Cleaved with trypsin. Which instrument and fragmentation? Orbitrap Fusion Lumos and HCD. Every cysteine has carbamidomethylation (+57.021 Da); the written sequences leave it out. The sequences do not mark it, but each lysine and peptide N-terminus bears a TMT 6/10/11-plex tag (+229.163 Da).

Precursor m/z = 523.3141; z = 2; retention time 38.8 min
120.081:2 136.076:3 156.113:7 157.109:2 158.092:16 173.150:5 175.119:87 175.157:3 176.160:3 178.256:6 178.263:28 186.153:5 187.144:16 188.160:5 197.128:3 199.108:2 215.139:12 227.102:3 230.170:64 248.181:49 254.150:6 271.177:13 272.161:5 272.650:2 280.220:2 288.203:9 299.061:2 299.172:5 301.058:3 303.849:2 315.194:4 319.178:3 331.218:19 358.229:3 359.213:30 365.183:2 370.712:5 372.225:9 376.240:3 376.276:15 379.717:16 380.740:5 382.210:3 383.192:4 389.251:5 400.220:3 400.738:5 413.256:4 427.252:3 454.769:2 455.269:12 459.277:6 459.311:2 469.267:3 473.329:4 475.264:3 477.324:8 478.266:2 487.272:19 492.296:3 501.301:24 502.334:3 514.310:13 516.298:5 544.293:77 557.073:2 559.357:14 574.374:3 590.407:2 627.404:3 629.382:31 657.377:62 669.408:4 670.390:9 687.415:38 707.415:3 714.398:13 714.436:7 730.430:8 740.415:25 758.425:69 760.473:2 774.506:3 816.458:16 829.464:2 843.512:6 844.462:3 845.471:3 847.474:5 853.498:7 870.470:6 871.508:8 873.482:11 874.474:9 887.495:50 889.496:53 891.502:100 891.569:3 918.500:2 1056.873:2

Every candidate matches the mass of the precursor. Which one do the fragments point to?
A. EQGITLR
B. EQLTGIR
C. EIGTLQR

Answer: A

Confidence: near certain
Peak assignments:
157.109: y1-H2O
158.092: y1-NH3
175.119: y1
187.144: internal-IT-CO
197.128: internal-IT-H2O
215.139: internal-IT
230.170: tag ion
254.150: internal-GIT-H2O
271.177: y2-NH3
272.161: internal-GIT
288.203: y2
299.172: internal-QGI
331.218: a1
359.213: b1
372.225: y3-NH3
389.251: y3
400.220: internal-QGIT
459.277: a2
487.272: b2
502.334: y4
514.310: prec-H2O 2+
516.298: a3
544.293: b3
559.357: y5
629.382: a4
657.377: b4
669.408: y6-H2O
670.390: y6-NH3
687.415: y6
730.430: a5
740.415: b5-H2O
758.425: b5
843.512: a6
853.498: b6-H2O
871.508: b6